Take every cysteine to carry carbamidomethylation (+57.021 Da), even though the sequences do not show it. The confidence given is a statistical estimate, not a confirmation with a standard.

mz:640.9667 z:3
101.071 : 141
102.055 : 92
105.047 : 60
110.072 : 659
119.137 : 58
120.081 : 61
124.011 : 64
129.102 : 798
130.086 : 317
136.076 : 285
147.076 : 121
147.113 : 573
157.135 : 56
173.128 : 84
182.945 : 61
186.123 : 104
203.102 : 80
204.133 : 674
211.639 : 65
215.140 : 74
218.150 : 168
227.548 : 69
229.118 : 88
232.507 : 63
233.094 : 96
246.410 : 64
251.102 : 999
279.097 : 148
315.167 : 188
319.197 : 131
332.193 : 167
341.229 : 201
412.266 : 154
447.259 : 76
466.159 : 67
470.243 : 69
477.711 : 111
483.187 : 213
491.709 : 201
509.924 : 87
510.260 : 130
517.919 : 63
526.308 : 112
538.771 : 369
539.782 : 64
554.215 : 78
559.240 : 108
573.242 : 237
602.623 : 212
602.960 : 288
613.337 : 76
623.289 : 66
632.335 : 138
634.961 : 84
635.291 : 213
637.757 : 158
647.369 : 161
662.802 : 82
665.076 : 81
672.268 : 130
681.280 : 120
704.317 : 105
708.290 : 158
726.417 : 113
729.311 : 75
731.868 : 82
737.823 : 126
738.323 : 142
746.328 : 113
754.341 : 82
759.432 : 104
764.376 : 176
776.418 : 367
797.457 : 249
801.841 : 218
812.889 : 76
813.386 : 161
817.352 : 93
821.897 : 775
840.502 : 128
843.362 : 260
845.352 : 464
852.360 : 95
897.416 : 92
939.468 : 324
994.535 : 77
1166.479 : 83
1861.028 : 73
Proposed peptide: DYDSARHHYESLQTAK - very strong, 98%
Modifications: none; Explained intensity: 66%; Bond coverage: 13 of 15; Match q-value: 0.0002; Protein: Myc box-dependent-interacting protein 1 (BIN1, O00499); Residues: 149-164; Protein's organism: Homo sapiens; Neutral mass: 1919.878 Da; Peptide ends: one end was not made by the enzyme; Stretches of unproven order: S4-R6
Identified fragments:
* 147.113 = y1 +K
* 218.150 = y2 +A
* 319.197 = y3 +T
* 447.259 = y4 +Q
* 647.369 = y6 +SL
* 776.418 = y7 +E
* 939.468 = y8 +Y
* 470.243 = y8++
* 538.771 = y9++ +H
* 764.376 = y13++
* 509.924 = y13+++
* 821.897 = y14++ +D
* 602.623 = y15+++ +Y
* 279.097 = b2 +DY
* 708.290 = b6
* 845.352 = b7 +H
* 491.709 = b8++ +H
* 573.242 = b9++ +Y
* 637.757 = b10++ +E
* 681.280 = b11++ +S
* 737.823 = b12++ +L
* 801.841 = b13++ +Q
* 852.360 = b14++ +T
* 129.102 = y1-H2O
* 130.086 = y1-NH3
* 812.889 = y14-H2O++
* 813.386 = y14-NH3++
* 672.268 = b11-H2O++
* 729.311 = b12-NH3++
* 843.362 = b14-H2O++
* 251.102 = a2
* 817.352 = a7
* 634.961 = precursor-H2O+++
* 635.291 = precursor-NH3+++
* 101.071 = imm(Q)
* 102.055 = imm(E)
* 110.072 = imm(H)
* 136.076 = imm(Y)
* 510.260 = y13+++ M+1
* 602.960 = y15+++ M+1
* 738.323 = b12++ M+1

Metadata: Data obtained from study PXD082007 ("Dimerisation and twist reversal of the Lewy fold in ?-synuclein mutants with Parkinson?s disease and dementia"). The sample material stems from Homo sapiens. Sample details: material: brain; extract: sarkosyl-insoluble fraction; method: label-free LC-MS/MS, Q Exactive Plus. Digested with trypsin. Fragment ions were generated by HCD.